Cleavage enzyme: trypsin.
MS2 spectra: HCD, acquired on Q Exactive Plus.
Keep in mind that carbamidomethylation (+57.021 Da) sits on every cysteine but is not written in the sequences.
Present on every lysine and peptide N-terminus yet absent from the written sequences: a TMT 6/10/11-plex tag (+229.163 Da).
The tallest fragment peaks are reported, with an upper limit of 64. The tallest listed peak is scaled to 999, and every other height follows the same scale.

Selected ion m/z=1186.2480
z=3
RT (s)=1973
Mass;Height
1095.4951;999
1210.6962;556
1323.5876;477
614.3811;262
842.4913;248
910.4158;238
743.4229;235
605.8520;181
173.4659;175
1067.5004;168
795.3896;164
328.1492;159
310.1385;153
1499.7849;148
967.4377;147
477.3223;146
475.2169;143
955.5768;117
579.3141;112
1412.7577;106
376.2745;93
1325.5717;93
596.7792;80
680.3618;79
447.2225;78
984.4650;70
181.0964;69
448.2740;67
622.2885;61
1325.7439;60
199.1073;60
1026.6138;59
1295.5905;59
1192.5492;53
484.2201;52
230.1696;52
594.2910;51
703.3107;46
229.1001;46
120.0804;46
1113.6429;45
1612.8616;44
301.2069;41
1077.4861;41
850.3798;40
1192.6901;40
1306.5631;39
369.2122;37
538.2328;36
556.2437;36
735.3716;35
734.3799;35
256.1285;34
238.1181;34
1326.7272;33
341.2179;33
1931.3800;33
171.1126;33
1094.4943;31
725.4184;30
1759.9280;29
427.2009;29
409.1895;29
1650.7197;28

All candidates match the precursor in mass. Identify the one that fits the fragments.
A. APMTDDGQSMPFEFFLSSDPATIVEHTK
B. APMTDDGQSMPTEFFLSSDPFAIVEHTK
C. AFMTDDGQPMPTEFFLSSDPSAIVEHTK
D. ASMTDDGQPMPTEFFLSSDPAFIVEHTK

AFMTDDGQPMPTEFFLSSDPSAIVEHTK, labeled C. Matched b and y ions per candidate: 7 for A, 8 for B, 25 for C and 8 for D.

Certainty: almost certain, 99%
Peaks accounted for: Imm-F = 120.0804, int PT-28 = 171.1126, int PT-18 = 181.0964, int PT = 199.1073, int PM = 229.1001, whole tag = 230.1696, int PSA-18 = 238.1181, int PSA = 256.1285, b1 = 301.2069, int PTE-18 = 310.1385, int PTE = 328.1492, int PSAI = 369.2122, y1 = 376.2745, int PMPT = 427.2009, b2 = 448.2740, int PTEF = 475.2169, y2 = 477.3223, int PMPTE = 556.2437, b3 = 579.3141, y9(2+) = 605.8520, y3 = 614.3811, int PTEFF = 622.2885, b4 = 680.3618, int PMPTEF = 703.3107, y4-18 = 725.4184, int PTEFFL = 735.3716, y4 = 743.4229, b5 = 795.3896, y5 = 842.4913, b6 = 910.4158, y6 = 955.5768, b7 = 967.4377, y7 = 1026.6138, a8 = 1067.5004, b8-18 = 1077.4861, b8 = 1095.4951, y8 = 1113.6429, b9 = 1192.5492, y9-18 = 1192.6901, y9 = 1210.6962, a10 = 1295.5905, b10-17 = 1306.5631, b10 = 1323.5876, y11 = 1412.7577, y12 = 1499.7849, y13 = 1612.8616, b13 = 1650.7197, y14 = 1759.9280